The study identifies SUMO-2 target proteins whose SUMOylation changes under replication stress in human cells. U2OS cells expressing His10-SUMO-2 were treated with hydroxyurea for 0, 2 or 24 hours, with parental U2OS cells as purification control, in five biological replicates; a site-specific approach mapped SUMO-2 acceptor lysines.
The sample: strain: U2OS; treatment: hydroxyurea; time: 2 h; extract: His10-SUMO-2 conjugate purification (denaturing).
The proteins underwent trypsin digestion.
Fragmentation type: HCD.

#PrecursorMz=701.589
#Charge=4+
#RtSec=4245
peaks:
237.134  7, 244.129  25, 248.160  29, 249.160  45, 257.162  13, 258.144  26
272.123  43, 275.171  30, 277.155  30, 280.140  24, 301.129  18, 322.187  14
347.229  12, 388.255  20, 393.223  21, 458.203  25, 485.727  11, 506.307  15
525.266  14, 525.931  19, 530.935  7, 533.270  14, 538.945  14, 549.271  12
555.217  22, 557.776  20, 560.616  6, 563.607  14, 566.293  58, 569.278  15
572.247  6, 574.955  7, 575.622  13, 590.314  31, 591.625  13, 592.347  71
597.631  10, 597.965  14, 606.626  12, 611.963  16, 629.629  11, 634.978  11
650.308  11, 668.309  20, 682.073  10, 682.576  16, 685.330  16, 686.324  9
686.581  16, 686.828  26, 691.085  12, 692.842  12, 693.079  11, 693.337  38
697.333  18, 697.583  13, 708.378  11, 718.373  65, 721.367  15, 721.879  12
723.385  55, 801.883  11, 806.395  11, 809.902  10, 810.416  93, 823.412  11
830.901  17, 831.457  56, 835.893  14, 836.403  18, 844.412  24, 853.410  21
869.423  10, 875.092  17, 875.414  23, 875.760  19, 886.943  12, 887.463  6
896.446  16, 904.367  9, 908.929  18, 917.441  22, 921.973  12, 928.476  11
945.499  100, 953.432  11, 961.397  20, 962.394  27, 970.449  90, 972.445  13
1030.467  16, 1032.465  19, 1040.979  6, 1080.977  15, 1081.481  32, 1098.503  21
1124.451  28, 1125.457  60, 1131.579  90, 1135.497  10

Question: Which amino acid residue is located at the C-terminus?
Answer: Lysine, K.

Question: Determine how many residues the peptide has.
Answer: The peptide is 23 residues long.

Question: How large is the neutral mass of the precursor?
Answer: 2802.327 Da, where the mass equals 4 times (m/z − 1.00728).

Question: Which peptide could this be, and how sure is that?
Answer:
1. (carb)-HVLIHTGERPFQC(cam)SQC(cam)SMGFIQK	near certain

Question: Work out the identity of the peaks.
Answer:
ion	m/z
y_2	275.171
y_3	388.255
y_5	592.347
y_6	723.385
y_7	810.416
y_8	970.449
y_8^2+	485.727
y_9	1098.503
y_16^3+	668.309
y_17^2+	1030.467
y_18^2+	1080.977
y_22^3+	875.092
b_2	280.140
b_3	393.223
b_4	506.307
b_5^2+	322.187
b_13^2+	809.902
b_14^2+	853.410
b_14^3+	569.278
b_15^2+	917.441
b_15^3+	611.963
b_17^2+	1040.979
y_2-H2O	257.162
y_2-NH3	258.144
y_8-NH3	953.432
y_9-NH3	1081.481
b_12-NH3^2+	721.367
b_14-H2O^2+	844.412
b_15-NH3^2+	908.929
b_17-NH3^2+	1032.465
precursor-NH3^4+	697.333
precursor-NH3^4+ M+1	697.583

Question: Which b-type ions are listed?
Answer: b2, b3, b4, b5, b13, b14, b15 and b17.

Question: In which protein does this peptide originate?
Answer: Zinc finger protein 281 (ZNF281, Q9Y2X9), residues 279 to 301.

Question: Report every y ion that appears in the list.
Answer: y2, y3, y5, y6, y7, y8, y9, y16, y17, y18 and y22.

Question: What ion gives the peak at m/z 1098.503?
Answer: m/z 1098.503 is identified as y_9, representing the last 9 residues (QCSMGFIQK), charge 1+.